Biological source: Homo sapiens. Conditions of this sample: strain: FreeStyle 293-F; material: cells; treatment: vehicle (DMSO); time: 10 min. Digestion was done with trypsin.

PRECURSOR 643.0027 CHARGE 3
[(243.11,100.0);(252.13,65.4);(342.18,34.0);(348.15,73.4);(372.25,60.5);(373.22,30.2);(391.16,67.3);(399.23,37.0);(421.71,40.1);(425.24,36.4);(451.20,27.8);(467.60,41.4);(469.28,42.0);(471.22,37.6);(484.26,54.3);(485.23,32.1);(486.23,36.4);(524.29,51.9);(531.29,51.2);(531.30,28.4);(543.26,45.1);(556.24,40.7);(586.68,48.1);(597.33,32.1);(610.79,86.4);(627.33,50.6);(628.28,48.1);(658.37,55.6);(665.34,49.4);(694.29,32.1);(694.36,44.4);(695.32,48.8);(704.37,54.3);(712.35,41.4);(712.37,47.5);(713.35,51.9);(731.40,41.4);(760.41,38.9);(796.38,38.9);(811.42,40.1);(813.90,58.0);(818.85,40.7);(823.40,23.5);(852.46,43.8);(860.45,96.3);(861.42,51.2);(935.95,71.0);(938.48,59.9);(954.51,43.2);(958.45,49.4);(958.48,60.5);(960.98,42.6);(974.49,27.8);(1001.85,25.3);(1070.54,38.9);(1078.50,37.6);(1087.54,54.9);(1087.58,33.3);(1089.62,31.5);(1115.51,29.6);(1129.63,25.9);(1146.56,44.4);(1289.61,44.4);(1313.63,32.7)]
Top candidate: [Carbamidomethyl]-ANLQIDQINTDLNLER
Conf.: 70%
Ions assigned:
531.29,y4
860.45,y7
974.49,y8
1087.58,y9
243.11,b2
484.26,b4
597.33,b5
712.37,b6
399.23,y3-H2O
421.71,y7-H2O^2
1070.54,y9-NH3
1313.63,y11-NH3
694.36,b6-H2O
823.40,b7-NH3
469.28,NLQI internal
471.22,DQIN internal
485.23,QIDQ internal